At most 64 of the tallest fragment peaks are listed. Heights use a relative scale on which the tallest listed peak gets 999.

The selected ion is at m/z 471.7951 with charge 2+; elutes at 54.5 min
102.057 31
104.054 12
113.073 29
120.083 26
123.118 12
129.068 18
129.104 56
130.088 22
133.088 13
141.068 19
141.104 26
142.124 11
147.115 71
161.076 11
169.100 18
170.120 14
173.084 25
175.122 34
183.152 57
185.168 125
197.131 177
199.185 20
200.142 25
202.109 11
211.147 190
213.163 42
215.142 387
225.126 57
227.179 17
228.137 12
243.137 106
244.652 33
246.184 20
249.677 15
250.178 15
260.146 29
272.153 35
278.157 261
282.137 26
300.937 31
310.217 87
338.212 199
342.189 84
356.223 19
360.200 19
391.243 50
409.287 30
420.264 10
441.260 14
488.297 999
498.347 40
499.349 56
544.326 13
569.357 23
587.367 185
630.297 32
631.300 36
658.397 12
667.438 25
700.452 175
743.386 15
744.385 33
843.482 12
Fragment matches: a(1) (102.057) | imm(M) (104.054) | y(1)-H2O (129.104) | y(1)-NH3 (130.088) | y(1) (147.115) | int(PL-CO) (183.152) | int(LV-CO) (185.168) | int(VP) (197.131) | int(LL-CO) (199.185) | int(PL) (211.147) | int(LV) (213.163) | a(2) (215.142) | b(2)-H2O (225.126) | int(LL) (227.179) | b(2) (243.137) | y(4)²⁺ (244.652) | y(2)-H2O (260.146) | y(2) (278.157) | int(LVP) (310.217) | b(3)-H2O (338.212) | int(PLM) (342.189) | b(3) (356.223) | y(3) (391.243) | int(VPLM) (441.260) | y(4) (488.297) | y(5) (587.367) | y(6) (700.452)
Ranking:
1. ELLVPLMK (prob. 99%)
Formula: C44H79N9O11S | Monoisotopic mass: 941.5620 Da | Error: +14.5 ppm | Cleavages seen: 6 of 7 | Protein match: Replication restart protein PriA (priA, A0AAW8R9G9) | Residues: 148-155 | Order not fixed by the main ion series: E1-L2

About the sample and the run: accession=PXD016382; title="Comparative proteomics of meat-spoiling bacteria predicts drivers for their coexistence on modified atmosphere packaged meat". Sample conditions: material: bacterial cells; medium: meat simulation medium; time: exponential growth phase. The digestion used trypsin. Run on Q Exactive HF-X, fragmented with HCD.